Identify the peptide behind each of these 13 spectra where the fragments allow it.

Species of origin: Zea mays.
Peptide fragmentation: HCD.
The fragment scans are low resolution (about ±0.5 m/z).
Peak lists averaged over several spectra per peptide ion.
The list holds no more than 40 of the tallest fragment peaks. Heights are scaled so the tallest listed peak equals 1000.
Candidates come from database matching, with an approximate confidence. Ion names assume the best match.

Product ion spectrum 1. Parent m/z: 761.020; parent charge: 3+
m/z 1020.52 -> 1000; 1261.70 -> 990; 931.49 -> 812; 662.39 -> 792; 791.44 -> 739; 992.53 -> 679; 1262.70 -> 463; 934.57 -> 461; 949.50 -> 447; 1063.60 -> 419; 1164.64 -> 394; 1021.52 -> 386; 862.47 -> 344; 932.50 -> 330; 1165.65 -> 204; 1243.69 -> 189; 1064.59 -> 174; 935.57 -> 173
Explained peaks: b(10) at 1020.52 | y(11) at 1261.70 | b(9)-H2O at 931.49 | b(6) at 662.39 | b(7) at 791.44 | y(11) isotope at 1262.70 | y(8) at 934.57 | b(9) at 949.50 | y(9) at 1063.60 | y(10) at 1164.64 | b(10) isotope at 1021.52 | b(8) at 862.47 | b(9)-H2O isotope at 932.50 | y(10) isotope at 1165.65 | y(11)-H2O at 1243.69 | y(9) isotope at 1064.59 | y(8) isotope at 935.57
Sequence: RGDFADEASAPTESDIEETLK
Reliability: highly likely
Elemental formula: C95H149N25O40
Share of listed intensity explained: 92%

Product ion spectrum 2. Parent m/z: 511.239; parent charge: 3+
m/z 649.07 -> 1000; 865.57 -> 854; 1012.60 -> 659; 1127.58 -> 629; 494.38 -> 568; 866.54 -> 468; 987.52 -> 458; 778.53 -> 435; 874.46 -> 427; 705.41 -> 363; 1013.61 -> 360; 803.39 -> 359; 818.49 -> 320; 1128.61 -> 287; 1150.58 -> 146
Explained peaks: y(7) at 865.57 | y(8) at 1012.60 | y(9) at 1127.58 | y(4) at 494.38 | y(7) isotope at 866.54 | y(6) at 778.53 | y(8) isotope at 1013.61 | y(9) isotope at 1128.61
Sequence: SMWDFSFHALYK
Reliability: highly likely
Elemental formula: C74H98N16O18S
Share of listed intensity explained: 58%

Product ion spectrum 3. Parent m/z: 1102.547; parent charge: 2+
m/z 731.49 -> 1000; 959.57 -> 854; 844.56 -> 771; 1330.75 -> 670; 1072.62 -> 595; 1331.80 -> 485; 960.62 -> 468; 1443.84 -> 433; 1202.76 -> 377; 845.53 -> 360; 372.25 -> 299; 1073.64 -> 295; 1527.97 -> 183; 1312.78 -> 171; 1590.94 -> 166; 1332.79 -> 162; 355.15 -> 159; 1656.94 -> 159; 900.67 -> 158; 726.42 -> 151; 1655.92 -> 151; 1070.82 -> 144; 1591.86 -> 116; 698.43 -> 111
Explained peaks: y(6) at 731.49 | y(8) at 959.57 | y(7) at 844.56 | y(11) at 1330.75 | y(9) at 1072.62 | y(11) isotope at 1331.80 | y(8) isotope at 960.62 | y(12) at 1443.84 | y(7) isotope at 845.53 | b(4) at 372.25 | y(9) isotope at 1073.64 | y(11)-H2O at 1312.78 | y(13) at 1590.94 | b(4)-NH3 at 355.15 | y(13) isotope at 1591.86
Sequence: SIGNLEM(+15.99)LEELDISNNQIR
Reliability: highly likely
Elemental formula: C91H154N26O35S
Share of listed intensity explained: 81%

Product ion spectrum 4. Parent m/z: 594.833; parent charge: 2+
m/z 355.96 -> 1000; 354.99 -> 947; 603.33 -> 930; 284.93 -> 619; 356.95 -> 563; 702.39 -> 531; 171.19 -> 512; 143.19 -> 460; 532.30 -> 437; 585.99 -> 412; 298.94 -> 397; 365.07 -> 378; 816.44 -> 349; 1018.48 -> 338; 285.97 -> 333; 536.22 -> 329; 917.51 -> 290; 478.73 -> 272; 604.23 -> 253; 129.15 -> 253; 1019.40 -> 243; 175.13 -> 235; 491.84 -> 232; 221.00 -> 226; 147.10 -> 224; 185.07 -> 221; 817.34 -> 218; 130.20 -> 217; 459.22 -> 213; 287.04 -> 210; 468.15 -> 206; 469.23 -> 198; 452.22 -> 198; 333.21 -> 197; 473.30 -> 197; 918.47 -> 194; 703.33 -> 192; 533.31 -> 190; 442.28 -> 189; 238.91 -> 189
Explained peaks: y(6) at 603.33 | y(7) at 702.39 | b(2) at 171.19 | a(2) at 143.19 | y(5) at 532.30 | p-H2O++ at 585.99 | y(8) at 816.44 | y(10) at 1018.48 | y(9) at 917.51 | y(6) isotope at 604.23 | y(1)-H2O at 129.15 | y(10) isotope at 1019.40 | y(1) at 147.10 | y(8) isotope at 817.34 | a(5) or y(9)++ at 459.22 | y(3) at 333.21 | y(9) isotope at 918.47 | y(7) isotope at 703.33 | y(5) isotope at 533.31
Sequence: VATTNVAAQSVK
Reliability: almost certain
Elemental formula: C50H89N15O18
Share of listed intensity explained: 47%

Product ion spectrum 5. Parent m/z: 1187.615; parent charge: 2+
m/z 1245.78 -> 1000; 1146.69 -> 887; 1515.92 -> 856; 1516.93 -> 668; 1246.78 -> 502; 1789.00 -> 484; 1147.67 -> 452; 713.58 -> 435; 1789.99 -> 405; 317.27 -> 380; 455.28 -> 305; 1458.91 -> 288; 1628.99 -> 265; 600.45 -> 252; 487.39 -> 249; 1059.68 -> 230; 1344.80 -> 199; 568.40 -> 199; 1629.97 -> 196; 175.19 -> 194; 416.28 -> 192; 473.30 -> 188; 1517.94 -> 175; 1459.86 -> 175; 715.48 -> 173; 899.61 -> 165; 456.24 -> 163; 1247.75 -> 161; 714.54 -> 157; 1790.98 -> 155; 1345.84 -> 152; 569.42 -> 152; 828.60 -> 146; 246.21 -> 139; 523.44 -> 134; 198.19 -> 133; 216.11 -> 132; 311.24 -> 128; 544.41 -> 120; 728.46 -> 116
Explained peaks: y(12) at 1245.78 | y(11) at 1146.69 | y(15) at 1515.92 | y(15) isotope at 1516.93 | y(12) isotope at 1246.78 | y(17) at 1789.00 | y(11) isotope at 1147.67 | y(7) at 713.58 | y(17) isotope at 1789.99 | y(3) at 317.27 | b(5)-H2O at 455.28 | y(14) at 1458.91 | y(16) at 1628.99 | y(6) at 600.45 | y(5) at 487.39 | y(10) at 1059.68 | y(13) at 1344.80 | b(6)-H2O at 568.40 | y(16) isotope at 1629.97 | y(1) at 175.19 | y(4) at 416.28 | b(5) at 473.30 | y(14) isotope at 1459.86 | y(9) at 899.61 | y(7) isotope at 714.54 | y(13) isotope at 1345.84 | y(8) at 828.60 | y(2) at 246.21 | b(7)-H2O at 728.46
Sequence: SAVNTIC(+57.02)LGNVVSC(+57.02)ADILAVAAR
Reliability: almost certain
Elemental formula: C99H172N30O33S2
Share of listed intensity explained: 86%

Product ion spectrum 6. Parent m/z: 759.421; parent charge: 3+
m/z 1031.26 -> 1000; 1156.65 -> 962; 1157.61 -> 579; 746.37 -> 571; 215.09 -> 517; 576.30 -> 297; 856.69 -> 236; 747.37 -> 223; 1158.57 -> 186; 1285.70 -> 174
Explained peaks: y(20)++ at 1031.26 | y(12) at 1156.65 | y(12) isotope at 1157.61 | y(8) at 746.37 | b(2) at 215.09 | y(6) at 576.30 | y(17)++ at 856.69 | y(8) isotope at 747.37
Sequence: TLYDAVQ(+0.98)SIKPTVLIGTSGVGR
Reliability: about even

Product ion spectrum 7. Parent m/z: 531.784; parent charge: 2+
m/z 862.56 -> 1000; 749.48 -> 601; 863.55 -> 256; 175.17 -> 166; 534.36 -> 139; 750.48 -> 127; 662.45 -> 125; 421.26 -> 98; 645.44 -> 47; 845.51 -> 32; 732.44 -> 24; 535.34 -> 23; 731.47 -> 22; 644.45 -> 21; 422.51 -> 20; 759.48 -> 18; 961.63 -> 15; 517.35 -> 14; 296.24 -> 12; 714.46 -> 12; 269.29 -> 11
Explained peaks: y(7) at 862.56 | y(6) at 749.48 | y(7) isotope at 863.55 | y(1) at 175.17 | y(4) at 534.36 | y(6) isotope at 750.48 | y(5) at 662.45 | y(3) at 421.26 | y(5)-NH3 at 645.44 | y(7)-NH3 at 845.51 | y(6)-NH3 at 732.44 | y(4) isotope at 535.34 | y(6)-H2O at 731.47 | y(5)-H2O at 644.45 | y(8) at 961.63 | y(4)-NH3 at 517.35 | b(3)-H2O at 296.24
Sequence: TVLSQLMDR
Reliability: almost certain
Elemental formula: C44H79N13O15S
Share of listed intensity explained: 98%

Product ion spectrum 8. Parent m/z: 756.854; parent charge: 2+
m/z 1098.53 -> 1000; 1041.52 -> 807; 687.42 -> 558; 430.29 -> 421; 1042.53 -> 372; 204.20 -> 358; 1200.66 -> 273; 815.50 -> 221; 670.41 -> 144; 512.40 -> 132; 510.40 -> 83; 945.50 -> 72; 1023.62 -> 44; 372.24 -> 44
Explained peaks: y(10) at 1098.53 | y(9) at 1041.52 | y(6) at 687.42 | y(4) at 430.29 | y(9) isotope at 1042.53 | y(2) at 204.20 | y(7) at 815.50 | a(7) or y(6)-NH3 at 670.41 | y(9)-H2O++ at 512.40 | y(5)-NH3 at 510.40 | y(9)-H2O at 1023.62
Sequence: VDVTGPEQC(+57.02)PPEGK
Reliability: highly likely
Elemental formula: C63H101N17O24S
Share of listed intensity explained: 91%

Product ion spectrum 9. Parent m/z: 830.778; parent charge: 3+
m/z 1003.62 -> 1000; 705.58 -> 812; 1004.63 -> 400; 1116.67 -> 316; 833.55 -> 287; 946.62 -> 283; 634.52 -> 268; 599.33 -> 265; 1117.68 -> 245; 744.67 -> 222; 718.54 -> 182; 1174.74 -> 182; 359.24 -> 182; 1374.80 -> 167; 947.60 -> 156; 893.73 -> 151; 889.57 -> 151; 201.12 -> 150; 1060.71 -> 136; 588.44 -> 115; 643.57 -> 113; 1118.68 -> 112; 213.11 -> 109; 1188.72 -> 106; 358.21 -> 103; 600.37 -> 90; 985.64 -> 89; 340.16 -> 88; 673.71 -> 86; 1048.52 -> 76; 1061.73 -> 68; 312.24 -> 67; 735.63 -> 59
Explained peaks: y(9) or b(11) at 1003.62 | b(7) at 705.58 | y(10) at 1116.67 | y(7) at 833.55 | y(8) or b(10) at 946.62 | b(6) at 634.52 | y(15)++ or b(17)++ at 744.67 | y(6) at 718.54 | b(14) at 1174.74 | y(3)-H2O at 359.24 | b(16) at 1374.80 | y(19)++ at 893.73 | b(9) at 889.57 | b(12) at 1060.71 | b(15)-H2O++ at 643.57 | b(4)++ at 213.11 | b(23)-H2O++ at 1048.52 | b(12) isotope at 1061.73
Sequence: RLGPPLAPSGGGGGEALGLDLEVETK
Reliability: almost certain
Elemental formula: C108H180N30O37
Share of listed intensity explained: 69%

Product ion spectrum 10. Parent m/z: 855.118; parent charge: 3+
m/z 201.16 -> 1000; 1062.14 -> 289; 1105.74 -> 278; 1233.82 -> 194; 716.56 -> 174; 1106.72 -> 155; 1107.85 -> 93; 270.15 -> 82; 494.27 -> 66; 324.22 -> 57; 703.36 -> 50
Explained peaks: b(2) at 201.16 | y(9) at 1105.74 | y(10) at 1233.82 | y(6) at 716.56 | y(9) isotope at 1106.72
Sequence: SILESVGAEADEEKLEFLLTELK
Reliability: about even

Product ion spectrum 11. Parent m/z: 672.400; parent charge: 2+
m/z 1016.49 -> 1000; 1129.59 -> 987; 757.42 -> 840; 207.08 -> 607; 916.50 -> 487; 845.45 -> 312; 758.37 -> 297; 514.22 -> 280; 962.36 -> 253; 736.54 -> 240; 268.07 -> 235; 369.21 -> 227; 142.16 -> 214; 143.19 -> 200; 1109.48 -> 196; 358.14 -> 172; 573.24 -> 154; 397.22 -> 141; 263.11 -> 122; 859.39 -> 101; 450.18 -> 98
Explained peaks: y(10) at 1016.49 | y(11) at 1129.59 | y(7) at 757.42 | y(7) isotope at 758.37
Sequence: TILTASPIVGFPK
Reliability: highly likely
Elemental formula: C64H106N14O17
Share of listed intensity explained: 44%

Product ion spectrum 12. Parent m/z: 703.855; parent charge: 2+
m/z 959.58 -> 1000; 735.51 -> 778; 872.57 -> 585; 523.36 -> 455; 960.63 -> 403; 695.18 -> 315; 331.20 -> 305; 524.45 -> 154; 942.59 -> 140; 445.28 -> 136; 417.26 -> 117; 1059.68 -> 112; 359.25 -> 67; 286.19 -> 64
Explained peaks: y(8) at 959.58 | y(6) at 735.51 | y(7) at 872.57 | y(4) at 523.36 | y(8) isotope at 960.63 | p-H2O++ at 695.18 | b(4)-H2O at 331.20 | y(4) isotope at 524.45 | y(8)-NH3 at 942.59 | y(6)-H2O++ at 359.25
Sequence: SSSSVSHLVSNFR
Reliability: highly likely
Elemental formula: C59H95N19O21
Share of listed intensity explained: 91%

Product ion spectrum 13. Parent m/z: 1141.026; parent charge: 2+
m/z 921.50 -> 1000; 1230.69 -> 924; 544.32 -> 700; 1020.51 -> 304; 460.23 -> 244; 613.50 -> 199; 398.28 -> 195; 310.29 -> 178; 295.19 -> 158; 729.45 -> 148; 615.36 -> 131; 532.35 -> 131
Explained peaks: y(7) at 921.50 | y(10) at 1230.69 | y(4) at 544.32 | y(8) at 1020.51 | b(5)-H2O at 460.23 | b(6)-NH3 at 532.35
Sequence: SGFEGAWTTNPLVFDN(+0.98)SYFK
Reliability: about even